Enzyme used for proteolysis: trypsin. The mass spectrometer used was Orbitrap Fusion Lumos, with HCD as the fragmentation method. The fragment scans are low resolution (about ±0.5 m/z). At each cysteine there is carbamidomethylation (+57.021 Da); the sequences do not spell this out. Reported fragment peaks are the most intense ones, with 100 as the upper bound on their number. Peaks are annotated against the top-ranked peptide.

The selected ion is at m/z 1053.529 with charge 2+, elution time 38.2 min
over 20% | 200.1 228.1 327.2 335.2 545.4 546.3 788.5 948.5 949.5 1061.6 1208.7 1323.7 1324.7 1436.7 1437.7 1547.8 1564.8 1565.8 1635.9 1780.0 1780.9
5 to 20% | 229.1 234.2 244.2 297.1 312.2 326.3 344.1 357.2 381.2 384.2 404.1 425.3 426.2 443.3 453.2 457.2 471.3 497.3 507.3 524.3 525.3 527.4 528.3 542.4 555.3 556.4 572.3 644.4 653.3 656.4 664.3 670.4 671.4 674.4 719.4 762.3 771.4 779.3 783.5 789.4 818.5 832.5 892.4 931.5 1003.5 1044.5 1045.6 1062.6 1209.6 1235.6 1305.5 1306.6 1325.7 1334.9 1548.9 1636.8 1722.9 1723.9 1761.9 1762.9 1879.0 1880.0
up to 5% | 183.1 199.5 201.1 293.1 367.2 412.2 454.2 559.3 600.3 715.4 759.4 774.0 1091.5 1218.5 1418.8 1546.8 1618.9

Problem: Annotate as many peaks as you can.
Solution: y2 +SK = 234.2, y3 +T = 335.2, y5 +PL = 545.4, y6 +E = 674.4, y7 +N = 788.5, y8 +C = 948.5, y9 +L = 1061.6, y10 +F = 1208.7, y11 +D = 1323.7, y12 +I = 1436.7, y13 +Q = 1564.8, y14 +A = 1635.9, y14++ = 818.5, y15 +S = 1722.9, y16 +G = 1780.0, y17 +V = 1879.0, b2 +NI = 228.1, b3 +V = 327.2, b4 +G = 384.2, b5 +S = 471.3, b6 +A = 542.4, b7 +Q = 670.4, b8 +I = 783.5, b10 +DF = 1045.6, y5-H2O = 527.4, y6-H2O = 656.4, y7-NH3 = 771.4, y8-NH3 = 931.5, y12-H2O = 1418.8, y13-H2O = 1546.8, y13-NH3 = 1547.8, y14-NH3 = 1618.9, y16-H2O = 1761.9, y16-NH3 = 1762.9, b4-NH3 = 367.2, b5-H2O = 453.2, b6-H2O = 524.3, b7-NH3 = 653.3, a2 = 200.1, a5 = 443.3, y5 13C = 546.3, y7 13C = 789.4, y8 13C = 949.5, y9 13C = 1062.6, y10 13C = 1209.6, y11 13C = 1324.7, y12 13C = 1437.7, y13-NH3 13C = 1548.9, y13 13C = 1565.8, y14 13C = 1636.8, y15 13C = 1723.9, y16 13C = 1780.9, y17 13C = 1880.0

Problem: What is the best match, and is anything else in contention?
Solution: {"NIVGSAQIDFLCNEPLTSK": "high, 99%"}

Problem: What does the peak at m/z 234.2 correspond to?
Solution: The signal at m/z 234.2 corresponds to y2, namely the last 2 residues (SK), charge 1+.

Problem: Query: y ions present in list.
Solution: y2, y3, y5, y6, y7, y8, y9, y10, y11, y12, y13, y14, y15, y16 and y17.

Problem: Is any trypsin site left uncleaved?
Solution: It has none.

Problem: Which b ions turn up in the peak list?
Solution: b2, b3, b4, b5, b6, b7, b8 and b10.